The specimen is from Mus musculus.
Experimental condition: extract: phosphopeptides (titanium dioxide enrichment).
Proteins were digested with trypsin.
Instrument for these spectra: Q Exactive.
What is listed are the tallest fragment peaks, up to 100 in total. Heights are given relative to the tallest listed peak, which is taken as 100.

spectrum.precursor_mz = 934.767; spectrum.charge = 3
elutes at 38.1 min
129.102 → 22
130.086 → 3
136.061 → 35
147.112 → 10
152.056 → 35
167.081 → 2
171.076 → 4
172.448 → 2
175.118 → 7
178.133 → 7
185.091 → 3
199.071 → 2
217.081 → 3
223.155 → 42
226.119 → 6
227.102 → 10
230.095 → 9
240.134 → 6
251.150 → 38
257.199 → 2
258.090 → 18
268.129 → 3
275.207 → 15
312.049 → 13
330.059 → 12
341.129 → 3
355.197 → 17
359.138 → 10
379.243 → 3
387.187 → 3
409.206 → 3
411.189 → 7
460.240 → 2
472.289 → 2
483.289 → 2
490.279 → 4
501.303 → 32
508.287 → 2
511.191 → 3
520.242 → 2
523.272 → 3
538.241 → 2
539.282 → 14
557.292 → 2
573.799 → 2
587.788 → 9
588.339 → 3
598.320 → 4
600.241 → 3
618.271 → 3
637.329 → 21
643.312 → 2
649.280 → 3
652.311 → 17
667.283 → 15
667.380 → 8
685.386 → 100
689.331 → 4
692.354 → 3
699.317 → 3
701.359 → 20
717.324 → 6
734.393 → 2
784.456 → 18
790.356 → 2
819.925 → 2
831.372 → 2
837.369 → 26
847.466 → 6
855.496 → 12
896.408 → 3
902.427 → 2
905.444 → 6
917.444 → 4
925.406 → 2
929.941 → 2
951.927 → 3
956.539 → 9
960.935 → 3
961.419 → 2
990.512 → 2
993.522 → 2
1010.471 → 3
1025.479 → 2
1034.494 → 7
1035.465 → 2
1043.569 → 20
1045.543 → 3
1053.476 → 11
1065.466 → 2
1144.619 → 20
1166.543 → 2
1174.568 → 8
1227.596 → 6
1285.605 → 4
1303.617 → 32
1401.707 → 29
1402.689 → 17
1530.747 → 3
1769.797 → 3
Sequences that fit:
1. HIKEEPLS[Phospho]EEEPC[Carbamidomethyl]TSTAVPSPEKK, probability 99%
Modifications: phosphorylation on S8 and carbamidomethylation on C13 | Formula: C116H189N30O46PS | Calculated mass: 2801.2831 Da | Explained intensity: 68% | Backbone bonds with an ion: 17 of 23 | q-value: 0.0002 | Protein: Nucleolar protein 58 (Nop58, Q6DFW4) | Protein positions: 502-525 | Protein's organism: Mus musculus | Precursor neutral mass: 2801.279 Da
Explained peaks:
y_1-H2O+ 129.10
y_1-NH3+ 130.09
y_1+ 147.11
PS-H2O internal 167.08
PS internal 185.09
a_2+ 223.16
EP internal 227.10
PC[Carbamidomethyl]-CO internal 230.10
b_2+ 251.15
y_2-H2O+ 257.20
PC[Carbamidomethyl] internal 258.09
y_2+ 275.21
PC[Carbamidomethyl]T-H2O internal 341.13
PEK internal 355.20
PC[Carbamidomethyl]T internal 359.14
b_3+ 379.24
KEE internal 387.19
PSPE internal 411.19
y_4-H2O+ 483.29
b_4-H2O+ 490.28
y_4+ 501.30
b_4+ 508.29
b_9-H3PO4++ 523.27
PSPEK internal 539.28
b_10-H3PO4++ 587.79
y_5+ 588.34
b_5+ 637.33
b_11-H3PO4++ 652.31
y_6-H2O+ 667.38
y_6+ 685.39
y_13-H2O++ 692.35
y_13++ 701.36
y_7+ 784.46
b_14-H3PO4++ 831.37
b_7+ 847.47
y_8+ 855.50
b_16-H3PO4++ 925.41
y_9+ 956.54
b_17-H3PO4++ 960.94
b_18-H3PO4++ 1010.47
y_19-H3PO4++ 1034.49
y_10+ 1043.57
y_11+ 1144.62
b_10-H3PO4+ 1174.57
y_22-H3PO4++ 1227.60
b_11-H3PO4+ 1303.62
y_13+ 1401.71
y_14+ 1530.75